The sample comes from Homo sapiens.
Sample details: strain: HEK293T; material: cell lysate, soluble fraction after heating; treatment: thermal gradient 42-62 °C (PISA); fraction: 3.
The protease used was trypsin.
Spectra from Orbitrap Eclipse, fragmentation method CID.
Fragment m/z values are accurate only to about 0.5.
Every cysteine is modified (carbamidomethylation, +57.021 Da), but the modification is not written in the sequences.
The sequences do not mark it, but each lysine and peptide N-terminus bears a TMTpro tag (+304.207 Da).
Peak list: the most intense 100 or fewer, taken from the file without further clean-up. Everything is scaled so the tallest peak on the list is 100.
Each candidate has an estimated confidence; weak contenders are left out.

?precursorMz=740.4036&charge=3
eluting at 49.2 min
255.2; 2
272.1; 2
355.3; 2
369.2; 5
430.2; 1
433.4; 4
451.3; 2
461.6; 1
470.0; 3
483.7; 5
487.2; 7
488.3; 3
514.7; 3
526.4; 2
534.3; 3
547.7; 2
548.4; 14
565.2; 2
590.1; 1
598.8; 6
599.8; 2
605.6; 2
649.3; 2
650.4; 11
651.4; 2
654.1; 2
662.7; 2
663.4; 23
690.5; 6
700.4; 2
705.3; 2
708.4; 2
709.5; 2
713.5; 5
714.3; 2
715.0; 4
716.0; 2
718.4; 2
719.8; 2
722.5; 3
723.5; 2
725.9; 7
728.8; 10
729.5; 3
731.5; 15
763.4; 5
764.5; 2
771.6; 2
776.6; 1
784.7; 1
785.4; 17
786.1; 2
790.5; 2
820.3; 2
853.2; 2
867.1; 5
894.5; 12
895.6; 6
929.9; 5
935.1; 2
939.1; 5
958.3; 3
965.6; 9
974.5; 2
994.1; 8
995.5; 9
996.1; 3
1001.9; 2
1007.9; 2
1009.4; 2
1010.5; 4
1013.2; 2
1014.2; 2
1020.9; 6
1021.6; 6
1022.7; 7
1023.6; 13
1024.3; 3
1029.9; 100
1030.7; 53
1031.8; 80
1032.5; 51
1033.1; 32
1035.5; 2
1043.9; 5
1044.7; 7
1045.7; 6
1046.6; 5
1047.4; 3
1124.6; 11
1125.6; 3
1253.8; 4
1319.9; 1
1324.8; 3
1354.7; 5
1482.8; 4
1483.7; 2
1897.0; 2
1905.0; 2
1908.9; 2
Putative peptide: KQTETEMLYGSAPR 99%
Mods: only the fixed ones
Error: -1.0 ppm
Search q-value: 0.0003
From protein: Protein regulator of cytokinesis 1 (PRC1, O43663)
Location: 456-469
Protein's organism: Homo sapiens
Stretches of unproven order: G10-S11, P13-R14
Fragment assignments:
663.4  b6^2+
785.4  b8^2+
548.4  b4^2+
1023.6  y9
894.5  y8
650.4  y6
1124.6  y10
728.8  b7^2+
965.6  b12-H2O^2+
487.2  y5
598.8  b5^2+
867.1  b9^2+
1354.7  y12
939.1  b11^2+
763.4  y7
1253.8  y11
433.4  b2^2+
1482.8  y13
1125.6  y10 isotope
488.3  y5 isotope
272.1  y2
1014.2  b13-H2O^2+
651.4  y6 isotope
764.5  y7 isotope
1483.7  y13 isotope